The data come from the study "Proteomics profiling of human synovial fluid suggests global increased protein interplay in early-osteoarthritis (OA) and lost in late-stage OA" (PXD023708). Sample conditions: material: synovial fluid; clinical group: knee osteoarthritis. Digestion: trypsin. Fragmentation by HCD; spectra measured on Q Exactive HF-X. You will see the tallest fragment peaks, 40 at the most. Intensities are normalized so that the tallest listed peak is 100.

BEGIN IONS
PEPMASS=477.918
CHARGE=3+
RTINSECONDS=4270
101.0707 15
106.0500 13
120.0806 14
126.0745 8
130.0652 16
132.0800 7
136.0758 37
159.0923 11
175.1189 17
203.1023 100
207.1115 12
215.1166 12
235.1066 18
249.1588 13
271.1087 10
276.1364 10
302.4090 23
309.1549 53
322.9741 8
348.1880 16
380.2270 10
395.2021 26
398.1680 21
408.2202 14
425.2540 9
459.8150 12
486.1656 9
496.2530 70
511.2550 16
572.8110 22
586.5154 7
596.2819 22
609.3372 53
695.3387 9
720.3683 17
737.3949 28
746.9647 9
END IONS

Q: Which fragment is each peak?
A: 175.1189 y1 +R, 395.2021 y3 +GY, 496.2530 y4 +T, 609.3372 y5 +L, 737.3949 y6 +Q, 572.8110 y10^2, 596.2819 b5, 720.3683 y6-NH3, 309.1549 internal-PPN, 101.0707 imm Q, 136.0758 imm Y, 159.0923 imm W

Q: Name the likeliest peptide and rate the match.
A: WTPPNVQLTGYR
Reliability: 99%
Also possible: nothing close

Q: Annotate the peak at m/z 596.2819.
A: Peak m/z 596.2819 -> b5: the first 5 residues (WTPPN), charge 1+.

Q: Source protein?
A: Fibronectin (FN1, P02751), residues 1833 to 1844.